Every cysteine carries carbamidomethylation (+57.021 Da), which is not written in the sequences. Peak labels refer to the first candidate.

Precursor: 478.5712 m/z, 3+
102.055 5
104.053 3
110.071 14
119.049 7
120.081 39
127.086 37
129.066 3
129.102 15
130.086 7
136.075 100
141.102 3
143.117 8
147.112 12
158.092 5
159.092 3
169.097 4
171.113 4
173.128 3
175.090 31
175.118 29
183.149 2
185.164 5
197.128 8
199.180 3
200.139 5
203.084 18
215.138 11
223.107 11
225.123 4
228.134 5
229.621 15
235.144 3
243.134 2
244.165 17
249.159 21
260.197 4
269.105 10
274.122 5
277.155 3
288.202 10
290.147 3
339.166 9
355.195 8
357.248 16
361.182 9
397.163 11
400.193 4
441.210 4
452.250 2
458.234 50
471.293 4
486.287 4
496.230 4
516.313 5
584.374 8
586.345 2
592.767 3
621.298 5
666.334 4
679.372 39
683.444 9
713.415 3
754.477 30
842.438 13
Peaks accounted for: 175.118 [y1 +R], 290.147 [y2 +D], 361.182 [y3 +A], 458.234 [y4 +P], 229.621 [y4++], 621.298 [y5 +Y], 269.105 [b2 +MH], 397.163 [b3 +Q], 496.230 [b4 +V], 666.334 [b6 +LG], 158.092 [y1-NH3], 441.210 [y4-NH3], 141.102 [PA-CO internal], 143.117 [LG-CO internal], 169.097 [PA internal], 171.113 [LG internal], 200.139 [QV-CO internal], 228.134 [QV internal], 104.053 [imm(M)], 110.071 [imm(H)], 120.081 [imm(F)], 136.075 [imm(Y)]
Candidates, best first:
1. MHQVLGFYPADR - 99%
Modified residues: none | Monoisotopic mass: 1432.6922 Da | Precursor mass error: -0.3 ppm | Matched intensity: 45% | Residues whose order the peaks leave open: M1-H2, L5-G6

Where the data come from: Digestion: trypsin. Instrument: Q Exactive. Fragment m/z values are singly charged equivalents where a charge could be assigned, and as recorded otherwise.